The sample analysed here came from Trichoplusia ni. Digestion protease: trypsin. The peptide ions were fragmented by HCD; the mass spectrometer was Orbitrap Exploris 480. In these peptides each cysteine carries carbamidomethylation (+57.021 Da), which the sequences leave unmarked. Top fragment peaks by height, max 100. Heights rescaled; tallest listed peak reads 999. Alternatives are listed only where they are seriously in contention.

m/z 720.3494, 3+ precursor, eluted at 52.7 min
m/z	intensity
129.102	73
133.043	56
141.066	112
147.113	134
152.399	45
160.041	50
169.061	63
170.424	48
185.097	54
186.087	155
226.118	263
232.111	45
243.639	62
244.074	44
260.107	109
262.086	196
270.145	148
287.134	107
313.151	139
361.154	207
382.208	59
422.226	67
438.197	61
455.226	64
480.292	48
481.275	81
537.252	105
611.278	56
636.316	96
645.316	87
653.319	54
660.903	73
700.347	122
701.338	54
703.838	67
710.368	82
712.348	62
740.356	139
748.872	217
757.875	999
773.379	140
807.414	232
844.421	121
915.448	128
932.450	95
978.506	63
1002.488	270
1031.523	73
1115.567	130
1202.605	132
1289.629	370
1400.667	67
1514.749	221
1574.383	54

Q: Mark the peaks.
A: 147.113 [y1 +K], 422.226 [y4 +SST], 537.252 [y5 +D], 636.316 [y6 +V], 773.379 [y7 +H], 844.421 [y8 +A], 915.448 [y9 +A], 1002.488 [y10 +S], 1115.567 [y11 +L], 1202.605 [y12 +S], 1289.629 [y13 +S], 645.316 [y13(2+)], 1514.749 [y15 +PQ], 757.875 [y15(2+)], 807.414 [y16(2+) +V], 186.087 [b2 +AN], 287.134 [b3 +T], 129.102 [y1-H2O], 1400.667 [y14-NH3], 700.347 [y14-H2O(2+)], 748.872 [y15-H2O(2+)], 169.061 [b2-NH3], 226.118 [internal-PQ], 232.111 [internal-CV-CO], 244.074 [internal-TC-H2O], 260.107 [internal-CV], 262.086 [internal-TC], 313.151 [internal-PQS], 361.154 [internal-TCV], 133.043 [imm. C(cam)]

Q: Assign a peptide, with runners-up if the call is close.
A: ANTCVVPQSSLSAAHVDSSTK (99%)

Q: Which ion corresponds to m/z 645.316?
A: m/z 645.316 represents y13(2+), namely the last 13 residues (SSLSAAHVDSSTK), charge 2+.

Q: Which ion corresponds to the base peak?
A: At m/z 757.875 the ion is y15(2+), which denotes the last 15 residues (PQSSLSAAHVDSSTK), charge 2+.

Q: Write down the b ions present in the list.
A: b2 and b3.

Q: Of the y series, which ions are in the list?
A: y1, y4, y5, y6, y7, y8, y9, y10, y11, y12, y13, y15 and y16.